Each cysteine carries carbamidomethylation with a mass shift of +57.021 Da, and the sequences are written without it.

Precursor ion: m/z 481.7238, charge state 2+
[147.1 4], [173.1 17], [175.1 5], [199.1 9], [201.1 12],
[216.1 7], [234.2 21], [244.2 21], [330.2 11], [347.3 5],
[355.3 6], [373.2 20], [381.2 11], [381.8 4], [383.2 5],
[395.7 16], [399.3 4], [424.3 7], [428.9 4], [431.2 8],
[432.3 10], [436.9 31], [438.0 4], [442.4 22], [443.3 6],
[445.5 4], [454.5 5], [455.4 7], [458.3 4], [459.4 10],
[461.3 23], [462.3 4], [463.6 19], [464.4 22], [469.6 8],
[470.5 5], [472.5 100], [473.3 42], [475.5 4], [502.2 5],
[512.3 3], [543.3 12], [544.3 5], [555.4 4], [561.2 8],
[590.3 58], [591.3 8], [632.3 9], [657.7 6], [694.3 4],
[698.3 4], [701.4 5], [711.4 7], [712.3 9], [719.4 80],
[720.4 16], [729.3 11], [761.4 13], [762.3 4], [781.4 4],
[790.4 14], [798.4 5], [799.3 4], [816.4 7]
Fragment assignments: y1 +K = 147.1; y2 +S = 234.2; y3 +L = 347.3; y4 +N = 461.3; y5 +E = 590.3; y6 +E = 719.4; y7 +A = 790.4; y7^2 = 395.7; y8^2 +G = 424.3; b2 +DG = 173.1; b3 +A = 244.2; b4 +E = 373.2; b5 +E = 502.2; b7 +NL = 729.3; b8 +S = 816.4; y3-17 = 330.2; b4-18 = 355.3; b7-18 = 711.4; b7-17 = 712.3; b8-18 = 798.4; precursor-18^2 = 472.5; y4 M+1 = 462.3; y5 M+1 = 591.3; y6 M+1 = 720.4
First choice: DGAEENLSK (almost certain)
Modifications: none; Molecular formula: C38H63N11O18; Monoisotopic mass: 961.4353 Da; Mass error: -2.3 ppm; Matched intensity: 57%; Backbone bonds with an ion: 8 of 8; Precursor neutral mass: 961.433 Da; Residues the ladder does not order: none

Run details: Sample from Magallana gigas. Sample conditions: material: gill mitochondria; extract: phosphoprotein-enriched mitochondrial proteins. Cleaved with trypsin. Expect fragment mass errors of up to 0.5 m/z.